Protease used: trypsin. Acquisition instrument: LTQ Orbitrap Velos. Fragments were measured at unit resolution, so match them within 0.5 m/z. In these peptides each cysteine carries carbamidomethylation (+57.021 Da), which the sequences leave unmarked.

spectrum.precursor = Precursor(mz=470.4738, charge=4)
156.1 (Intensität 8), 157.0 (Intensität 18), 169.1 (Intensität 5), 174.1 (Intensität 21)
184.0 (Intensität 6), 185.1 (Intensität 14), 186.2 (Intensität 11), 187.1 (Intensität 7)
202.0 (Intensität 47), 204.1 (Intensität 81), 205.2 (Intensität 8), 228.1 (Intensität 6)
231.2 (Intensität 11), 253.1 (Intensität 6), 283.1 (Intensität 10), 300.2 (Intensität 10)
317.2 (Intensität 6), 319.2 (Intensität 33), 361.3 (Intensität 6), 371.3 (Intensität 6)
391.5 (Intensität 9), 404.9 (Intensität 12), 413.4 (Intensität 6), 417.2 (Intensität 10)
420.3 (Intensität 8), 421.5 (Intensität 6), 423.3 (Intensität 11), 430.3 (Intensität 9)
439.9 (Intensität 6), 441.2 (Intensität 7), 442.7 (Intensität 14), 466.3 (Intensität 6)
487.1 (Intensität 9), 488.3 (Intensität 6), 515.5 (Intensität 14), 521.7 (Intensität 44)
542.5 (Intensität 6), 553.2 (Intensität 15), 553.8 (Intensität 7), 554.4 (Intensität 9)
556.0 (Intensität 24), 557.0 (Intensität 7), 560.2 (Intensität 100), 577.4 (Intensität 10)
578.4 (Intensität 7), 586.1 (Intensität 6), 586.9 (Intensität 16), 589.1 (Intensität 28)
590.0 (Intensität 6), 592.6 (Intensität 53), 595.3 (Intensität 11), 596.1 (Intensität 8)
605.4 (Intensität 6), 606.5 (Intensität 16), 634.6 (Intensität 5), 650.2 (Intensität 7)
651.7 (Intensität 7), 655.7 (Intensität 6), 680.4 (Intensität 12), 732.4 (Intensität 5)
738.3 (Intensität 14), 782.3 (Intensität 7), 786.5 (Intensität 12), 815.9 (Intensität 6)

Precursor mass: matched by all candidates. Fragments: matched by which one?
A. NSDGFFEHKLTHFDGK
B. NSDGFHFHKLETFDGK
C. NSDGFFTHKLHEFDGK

C
In terms of matched b and y ions, the counts are 13 for A, 12 for B and 18 for C.

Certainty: confident, 99%
Marked peaks:
y(14)+++: 560.2
y(2): 204.1
b(2): 202.0
y(13)+++: 521.7
y(3): 319.2
y(15)+++: 589.1
y(9)++: 556.0
a(2): 174.1
y(10)++: 606.5
b(2)-NH3: 185.1
y(10)+++: 404.9
y(5): 595.3
b(6)-H2O: 650.2
b(2)-H2O: 184.0
b(3): 317.2
y(6): 732.4